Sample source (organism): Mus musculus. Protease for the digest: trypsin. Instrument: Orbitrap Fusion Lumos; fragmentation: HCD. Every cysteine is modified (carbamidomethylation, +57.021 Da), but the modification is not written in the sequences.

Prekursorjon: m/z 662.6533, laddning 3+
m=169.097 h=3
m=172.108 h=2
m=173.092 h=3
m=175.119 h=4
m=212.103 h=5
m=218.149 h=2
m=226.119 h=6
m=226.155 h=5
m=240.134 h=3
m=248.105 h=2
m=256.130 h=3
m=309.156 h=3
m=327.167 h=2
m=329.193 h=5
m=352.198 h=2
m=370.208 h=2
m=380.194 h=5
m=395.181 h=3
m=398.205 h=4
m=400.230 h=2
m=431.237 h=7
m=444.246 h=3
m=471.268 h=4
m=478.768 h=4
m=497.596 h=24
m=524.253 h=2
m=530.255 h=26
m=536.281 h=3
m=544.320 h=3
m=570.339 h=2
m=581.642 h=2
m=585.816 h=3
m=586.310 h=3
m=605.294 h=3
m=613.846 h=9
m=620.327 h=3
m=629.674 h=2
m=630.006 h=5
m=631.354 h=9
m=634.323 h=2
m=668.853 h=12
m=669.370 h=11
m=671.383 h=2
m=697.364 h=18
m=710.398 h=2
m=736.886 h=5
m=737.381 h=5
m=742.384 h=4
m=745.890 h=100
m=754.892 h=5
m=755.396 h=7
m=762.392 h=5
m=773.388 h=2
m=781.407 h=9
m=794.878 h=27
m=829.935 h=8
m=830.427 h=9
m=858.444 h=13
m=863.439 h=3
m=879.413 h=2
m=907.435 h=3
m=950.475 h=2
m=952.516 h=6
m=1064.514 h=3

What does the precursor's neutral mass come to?
M = (m/z − 1.00728) × 3 = 1984.938 Da.

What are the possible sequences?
{"ATGPAPGPS[Phospho]VDRETVAAPGR": "99%"}

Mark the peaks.
internal PA = 169.097, b2+ = 173.092, y1+ = 175.119, b3-H2O+ = 212.103, internal GPA = 226.119, internal AAP = 240.134, internal TGP = 256.130, b4-H2O+ = 309.156, b4+ = 327.167, y3+ = 329.193, a5+ = 370.208, b5-H2O+ = 380.194, b5+ = 398.205, y4+ = 400.230, y5+ = 471.268, y9++ = 478.768, y10++ = 536.281, y6+ = 570.339, y11++ = 585.816, y18+++ = 605.294, y12-H3PO4++ = 620.327, y13-H3PO4++ = 668.853, y7+ = 671.383, y14-H3PO4++ = 697.364, y15-H3PO4++ = 745.890, y16-H3PO4++ = 781.407, y15++ = 794.878, y17-H3PO4++ = 829.935, y18-H3PO4++ = 858.444, y18++ = 907.435